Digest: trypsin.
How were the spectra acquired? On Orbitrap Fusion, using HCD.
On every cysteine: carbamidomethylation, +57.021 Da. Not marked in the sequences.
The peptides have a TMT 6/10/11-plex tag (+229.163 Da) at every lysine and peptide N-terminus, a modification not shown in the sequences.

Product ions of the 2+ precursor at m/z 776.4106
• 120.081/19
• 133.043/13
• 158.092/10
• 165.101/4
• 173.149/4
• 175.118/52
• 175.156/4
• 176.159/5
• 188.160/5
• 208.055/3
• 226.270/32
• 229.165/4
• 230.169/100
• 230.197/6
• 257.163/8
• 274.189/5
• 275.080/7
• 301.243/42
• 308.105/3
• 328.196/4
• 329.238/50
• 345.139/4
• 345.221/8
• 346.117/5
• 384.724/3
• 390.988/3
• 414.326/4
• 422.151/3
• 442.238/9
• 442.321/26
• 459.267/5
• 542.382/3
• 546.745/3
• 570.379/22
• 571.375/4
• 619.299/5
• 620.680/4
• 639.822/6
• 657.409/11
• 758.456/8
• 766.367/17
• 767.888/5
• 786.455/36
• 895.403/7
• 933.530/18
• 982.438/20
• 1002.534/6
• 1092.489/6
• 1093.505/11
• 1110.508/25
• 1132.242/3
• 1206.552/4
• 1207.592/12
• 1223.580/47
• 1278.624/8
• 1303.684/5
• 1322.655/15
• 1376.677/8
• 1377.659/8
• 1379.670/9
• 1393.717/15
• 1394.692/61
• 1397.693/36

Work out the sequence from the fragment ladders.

Neutral mass 1550.807 Da (precursor m/z 776.4106, 2+).

y-ion series, C-terminus onward, starting at 19.018 (water plus a proton):
y1 175.118: +156.100 = R
y2 274.189: +99.071 = V
y3 345.221: +71.032 = A
y4 459.267: +114.046 = N
y5 619.299: +160.032 = C(+57.02)
y6 766.367: +147.068 = F
y7 895.403: +129.036 = E
y8 982.438: +87.035 = S
y9 1110.508: +128.070 = Q
y10 1223.580: +113.072 = L/I
Final y -> MH+: 328.23 = V with the terminal +229.16

Reading the b ions from the N-terminus, with a proton (1.007) as the start:
b1 329.238: +328.231 = V with the terminal +229.16
b2 442.321: +113.083 = L/I
b3 570.379: +128.058 = Q
b4 657.409: +87.030 = S
b5 786.455: +129.046 = E
b6 933.530: +147.075 = F
b8 1207.592: +274.062 = possibly C(+57.02) + N (order not shown)
b9 1278.624: +71.032 = A
Last b -> MH+ - H2O (whole peptide): 255.18 = possibly R + V (order not shown)

matched_peptide = VLQSEFCNAVR; calculated_mass = 1550.808 Da. Note that the steps do not separate L from I.

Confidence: secure, 99%
Peak annotations: y1 +R 175.118; y2 +V 274.189; y3 +A 345.221; y4 +N 459.267; y5 +C 619.299; y6 +F 766.367; y7 +E 895.403; y8 +S 982.438; y9 +Q 1110.508; y10 +L 1223.580; b1 +V 329.238; b2 +L 442.321; b3 +Q 570.379; b4 +S 657.409; b5 +E 786.455; b6 +F 933.530; b8 +CN 1207.592; b9 +A 1278.624; y1-NH3 158.092; y2-NH3 257.163; y3-NH3 328.196; y4-NH3 442.238; y9-H2O 1092.489; y9-H2O(2+) 546.745; y10-NH3 1206.552; a1 301.243; a2 414.326; a3 542.382; a5 758.456; parent-NH3(2+) 767.888; int(CN) 275.080; int(FC) 308.105; int(QSE) 345.139; int(CNA) 346.117; int(FCN) 422.151; Imm-F 120.081; Imm-C(cam) 133.043; intact tag 230.169